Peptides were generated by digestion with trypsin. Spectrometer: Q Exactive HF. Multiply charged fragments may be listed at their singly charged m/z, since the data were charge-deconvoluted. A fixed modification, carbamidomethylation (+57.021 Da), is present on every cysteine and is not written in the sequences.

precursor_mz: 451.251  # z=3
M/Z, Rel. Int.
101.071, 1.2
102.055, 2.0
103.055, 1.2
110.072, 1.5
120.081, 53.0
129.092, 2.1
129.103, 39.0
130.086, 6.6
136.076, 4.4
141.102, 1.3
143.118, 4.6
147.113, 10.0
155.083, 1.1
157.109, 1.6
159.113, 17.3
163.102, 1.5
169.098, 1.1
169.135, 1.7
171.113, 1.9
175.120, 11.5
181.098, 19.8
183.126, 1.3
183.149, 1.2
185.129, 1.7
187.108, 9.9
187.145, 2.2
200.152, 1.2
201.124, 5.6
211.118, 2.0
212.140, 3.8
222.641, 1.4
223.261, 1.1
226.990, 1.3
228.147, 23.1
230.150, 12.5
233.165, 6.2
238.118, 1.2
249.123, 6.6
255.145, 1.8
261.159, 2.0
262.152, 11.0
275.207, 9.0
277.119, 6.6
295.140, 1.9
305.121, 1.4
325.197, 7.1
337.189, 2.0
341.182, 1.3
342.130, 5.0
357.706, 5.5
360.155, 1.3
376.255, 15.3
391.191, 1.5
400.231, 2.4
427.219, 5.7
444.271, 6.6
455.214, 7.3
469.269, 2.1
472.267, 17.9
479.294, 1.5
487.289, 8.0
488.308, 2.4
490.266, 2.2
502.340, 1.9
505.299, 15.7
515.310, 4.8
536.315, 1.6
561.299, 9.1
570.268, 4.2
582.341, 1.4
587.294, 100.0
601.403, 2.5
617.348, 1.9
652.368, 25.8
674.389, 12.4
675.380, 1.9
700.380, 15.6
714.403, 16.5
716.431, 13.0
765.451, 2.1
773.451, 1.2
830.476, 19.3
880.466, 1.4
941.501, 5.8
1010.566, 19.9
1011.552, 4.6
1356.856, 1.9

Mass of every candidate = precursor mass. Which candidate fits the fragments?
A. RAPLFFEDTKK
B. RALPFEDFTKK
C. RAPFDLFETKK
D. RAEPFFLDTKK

Answer: C (RAPFDLFETKK).

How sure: very strong
Annotated peaks: 102.06 imm. E; 120.08 imm. F; 129.10 y1-H2O; 130.09 y1-NH3; 141.10 AP-CO internal; 147.11 y1; 163.10 b3++; 169.10 AP internal; 200.15 a2; 211.12 b2-NH3; 212.14 TK-H2O internal; 228.15 b2; 230.15 TK internal; 233.17 LF-CO internal; 249.12 FE-CO internal; 261.16 LF internal; 275.21 y2; 277.12 FE internal; 325.20 b3; 360.16 PFD internal; 376.26 y3; 444.27 a4; 472.27 b4; 487.29 y4-H2O; 505.30 y4; 570.27 b5-NH3; 587.29 b5; 652.37 y5; 700.38 b6; 765.45 y6